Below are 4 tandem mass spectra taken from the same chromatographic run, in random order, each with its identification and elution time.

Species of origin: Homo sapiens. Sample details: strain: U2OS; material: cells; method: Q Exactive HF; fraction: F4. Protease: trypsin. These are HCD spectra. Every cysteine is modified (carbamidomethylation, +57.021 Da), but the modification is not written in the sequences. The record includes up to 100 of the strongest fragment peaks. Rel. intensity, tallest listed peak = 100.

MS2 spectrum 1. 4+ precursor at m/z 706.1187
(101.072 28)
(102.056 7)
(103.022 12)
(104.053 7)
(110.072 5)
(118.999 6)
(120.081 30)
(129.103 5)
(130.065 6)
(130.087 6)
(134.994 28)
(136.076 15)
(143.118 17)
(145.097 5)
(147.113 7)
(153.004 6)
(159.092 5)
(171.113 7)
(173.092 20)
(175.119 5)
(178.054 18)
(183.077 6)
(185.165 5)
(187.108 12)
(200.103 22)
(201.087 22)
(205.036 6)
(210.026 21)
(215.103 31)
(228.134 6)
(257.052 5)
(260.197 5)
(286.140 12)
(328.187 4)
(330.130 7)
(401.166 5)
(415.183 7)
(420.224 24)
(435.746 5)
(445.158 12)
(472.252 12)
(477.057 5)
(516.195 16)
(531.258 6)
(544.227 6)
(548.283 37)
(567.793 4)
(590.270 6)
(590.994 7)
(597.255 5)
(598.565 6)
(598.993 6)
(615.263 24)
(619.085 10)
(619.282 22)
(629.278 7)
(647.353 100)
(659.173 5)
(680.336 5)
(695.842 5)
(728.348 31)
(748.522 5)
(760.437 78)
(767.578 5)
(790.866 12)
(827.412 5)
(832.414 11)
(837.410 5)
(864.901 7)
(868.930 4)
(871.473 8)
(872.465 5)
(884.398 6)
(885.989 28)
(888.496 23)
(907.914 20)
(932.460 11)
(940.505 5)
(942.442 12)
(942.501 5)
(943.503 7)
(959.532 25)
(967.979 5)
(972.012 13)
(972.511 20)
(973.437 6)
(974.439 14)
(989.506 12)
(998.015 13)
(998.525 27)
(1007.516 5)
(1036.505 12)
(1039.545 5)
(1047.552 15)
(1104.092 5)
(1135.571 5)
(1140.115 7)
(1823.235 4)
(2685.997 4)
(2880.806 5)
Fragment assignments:
101.07,imm Q
102.06,imm E
110.07,imm H
129.10,y1-H2O
130.09,y1-NH3
147.11,y1
159.09,imm W
173.09,AE-CO internal
183.08,AE-H2O internal
187.11,a2
200.10,AQ internal
201.09,AE internal
215.10,b2
228.13,VQ internal
286.14,b3
328.19,LVD internal
330.13,AEE internal
401.17,AEEA internal
415.18,b4
420.22,y3
435.75,y7-H2O++
445.16,DAEE internal
531.26,y4-NH3
544.23,b5
548.28,y4
597.26,b6-H2O
615.26,b6
647.35,y5
728.35,b7
760.44,y6
827.41,b8
832.41,b15++
871.47,y7-NH3
888.50,y7
940.51,y16++
942.44,b9
942.50,y8-NH3
959.53,y8
989.51,y17-NH3++
998.02,y17++
998.53,y17++ M+1
1047.55,y18++
1104.09,y19++
Best candidate: VDAEEALVDLQLHTEAQAQIVQSWK [high, 99%]
Elution time: 68.5 minutes

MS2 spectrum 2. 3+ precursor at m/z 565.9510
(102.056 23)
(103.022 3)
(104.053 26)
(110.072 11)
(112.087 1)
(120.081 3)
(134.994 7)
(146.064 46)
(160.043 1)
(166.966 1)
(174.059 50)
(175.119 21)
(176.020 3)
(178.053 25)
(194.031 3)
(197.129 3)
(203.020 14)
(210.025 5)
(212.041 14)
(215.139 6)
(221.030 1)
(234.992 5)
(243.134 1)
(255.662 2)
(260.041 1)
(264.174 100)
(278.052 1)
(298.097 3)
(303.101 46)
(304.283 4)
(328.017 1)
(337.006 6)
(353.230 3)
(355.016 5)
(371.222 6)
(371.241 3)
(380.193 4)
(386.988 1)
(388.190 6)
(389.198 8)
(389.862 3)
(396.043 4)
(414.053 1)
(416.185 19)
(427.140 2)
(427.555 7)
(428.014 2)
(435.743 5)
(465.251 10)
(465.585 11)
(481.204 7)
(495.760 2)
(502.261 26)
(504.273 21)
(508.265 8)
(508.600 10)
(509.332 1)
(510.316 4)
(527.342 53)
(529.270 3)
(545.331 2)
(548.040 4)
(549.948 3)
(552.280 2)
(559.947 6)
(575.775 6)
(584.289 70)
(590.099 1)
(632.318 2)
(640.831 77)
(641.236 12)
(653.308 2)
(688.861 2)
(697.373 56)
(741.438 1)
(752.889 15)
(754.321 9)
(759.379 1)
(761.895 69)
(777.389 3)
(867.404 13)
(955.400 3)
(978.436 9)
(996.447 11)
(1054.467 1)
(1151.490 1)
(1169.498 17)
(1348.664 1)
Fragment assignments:
102.06,imm E
104.05,imm M
110.07,imm H
112.09,imm R-NH3
146.06,a1
174.06,b1
175.12,y1
197.13,PV internal
215.14,EL-CO internal
243.13,EL internal
255.66,y4-NH3++
264.17,y4++
298.10,CH internal
303.10,b2
353.23,PVR internal
371.22,y6++
388.19,a3
416.19,b3
427.14,CHE internal
427.56,y10+++
435.74,y7++
465.25,y11+++
465.59,y11+++ M+1
481.20,HEVD internal
495.76,y8-NH3++
504.27,y8++
508.27,y12+++
508.60,y12+++ M+1
509.33,y4-H2O
510.32,y4-NH3
527.34,y4
529.27,b4
559.95,parent-H2O+++
575.78,y9-NH3++
584.29,y9++
632.32,y10-NH3++
640.83,y10++
688.86,y11-NH3++
697.37,y11++
741.44,y6
752.89,y12-H2O++
761.90,y12++
955.40,b7
1054.47,b8
1151.49,b9-H2O
1169.50,b9
Best candidate: [+42.0106]-MELLCHEVDPVRR [high, 99%]
Elution time: 55.4 minutes

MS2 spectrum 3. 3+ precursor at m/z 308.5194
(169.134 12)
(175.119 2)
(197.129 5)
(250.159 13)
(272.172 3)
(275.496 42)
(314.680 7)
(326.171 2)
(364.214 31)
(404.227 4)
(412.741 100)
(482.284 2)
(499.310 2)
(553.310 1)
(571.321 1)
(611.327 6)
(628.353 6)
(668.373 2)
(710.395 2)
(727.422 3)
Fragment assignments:
169.13,a2
175.12,y1
197.13,b2
250.16,y4++
272.17,y2
275.50,y7+++
314.68,y5++
326.17,PVE internal
364.21,y6++
404.23,y7-NH3++
412.74,y7++
482.28,y4-NH3
499.31,y4
553.31,PVEAR internal
611.33,y5-NH3
628.35,y5
710.40,y6-NH3
727.42,y6
Best candidate: VPVEARPR [high, 99%]
Elution time: 11.4 minutes

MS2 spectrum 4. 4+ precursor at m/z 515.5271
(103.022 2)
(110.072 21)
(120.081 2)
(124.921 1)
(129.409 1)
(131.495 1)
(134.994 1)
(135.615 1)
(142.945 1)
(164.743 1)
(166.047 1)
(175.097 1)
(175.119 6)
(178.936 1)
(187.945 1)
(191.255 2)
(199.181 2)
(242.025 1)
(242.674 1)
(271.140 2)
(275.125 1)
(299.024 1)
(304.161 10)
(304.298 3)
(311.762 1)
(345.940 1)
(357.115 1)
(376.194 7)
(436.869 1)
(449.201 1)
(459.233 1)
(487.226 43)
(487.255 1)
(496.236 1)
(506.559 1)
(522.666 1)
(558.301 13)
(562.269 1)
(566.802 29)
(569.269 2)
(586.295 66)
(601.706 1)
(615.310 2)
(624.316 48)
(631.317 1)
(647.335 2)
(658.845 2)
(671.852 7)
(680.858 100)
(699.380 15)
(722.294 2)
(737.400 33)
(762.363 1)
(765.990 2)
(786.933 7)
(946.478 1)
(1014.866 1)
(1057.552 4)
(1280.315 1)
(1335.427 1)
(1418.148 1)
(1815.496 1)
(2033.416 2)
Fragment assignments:
175.12,y1
304.16,y2
459.23,a4
487.23,b4
558.30,a5
566.80,y9++
569.27,b5-NH3
586.30,b5
615.31,y10-H2O++
624.32,y10++
647.34,y5
671.85,y11-H2O++
680.86,y11++
699.38,b6
737.40,y12++
762.36,y6
786.93,y13++
Best candidate: RDSQVIIDTLRDTLEER [high, 99%]
Elution time: 58.7 minutes